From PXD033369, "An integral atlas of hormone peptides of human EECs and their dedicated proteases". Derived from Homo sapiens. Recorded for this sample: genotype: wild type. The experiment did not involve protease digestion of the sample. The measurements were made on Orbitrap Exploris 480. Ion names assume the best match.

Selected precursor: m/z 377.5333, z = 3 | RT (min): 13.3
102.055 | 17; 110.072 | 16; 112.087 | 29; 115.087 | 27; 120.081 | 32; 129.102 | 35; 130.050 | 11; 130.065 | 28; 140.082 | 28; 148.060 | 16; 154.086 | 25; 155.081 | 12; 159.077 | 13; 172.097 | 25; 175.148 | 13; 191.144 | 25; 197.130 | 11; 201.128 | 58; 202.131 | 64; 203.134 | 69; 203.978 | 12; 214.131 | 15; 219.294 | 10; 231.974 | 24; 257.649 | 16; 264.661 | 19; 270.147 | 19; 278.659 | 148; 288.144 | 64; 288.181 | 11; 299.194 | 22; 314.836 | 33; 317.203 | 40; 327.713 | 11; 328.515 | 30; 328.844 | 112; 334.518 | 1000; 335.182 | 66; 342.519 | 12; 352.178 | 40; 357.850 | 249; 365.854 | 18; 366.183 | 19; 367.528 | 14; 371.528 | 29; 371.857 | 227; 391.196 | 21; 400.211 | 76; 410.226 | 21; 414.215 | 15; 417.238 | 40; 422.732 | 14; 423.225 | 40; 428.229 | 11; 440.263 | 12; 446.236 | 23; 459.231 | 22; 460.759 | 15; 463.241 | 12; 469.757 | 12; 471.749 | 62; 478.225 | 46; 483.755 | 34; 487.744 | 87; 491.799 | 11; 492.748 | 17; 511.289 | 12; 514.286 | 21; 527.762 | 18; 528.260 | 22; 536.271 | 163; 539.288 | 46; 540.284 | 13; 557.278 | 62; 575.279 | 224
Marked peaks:
precursor-NH3^3	371.857
y5	575.279
b4^2	278.659
y8^2	487.744
b3	400.211
y5^2	288.144
y5-H2O	557.278
y4	478.225
b4-NH3	539.288
b8-NH3^2	483.755
precursor-H2O^3	371.528
immonium R-NH3	112.087
y7^2	459.231
y3	391.196
b4-NH3^2	270.147
immonium E	102.055
y1	148.060
b7^2	414.215
b2	214.131
y1-H2O	130.050
Top candidate: RGWRPSSRE
Match confidence: 0.99
Elemental formula: C47H75N19O14
Monoisotopic mass: 1129.5741 Da
Precursor mass error: +3.5 ppm
Share of listed intensity explained: 30%
Bond coverage: 8 of 8
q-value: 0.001
Protein's organism: Homo sapiens
Neutral mass: 1129.578 Da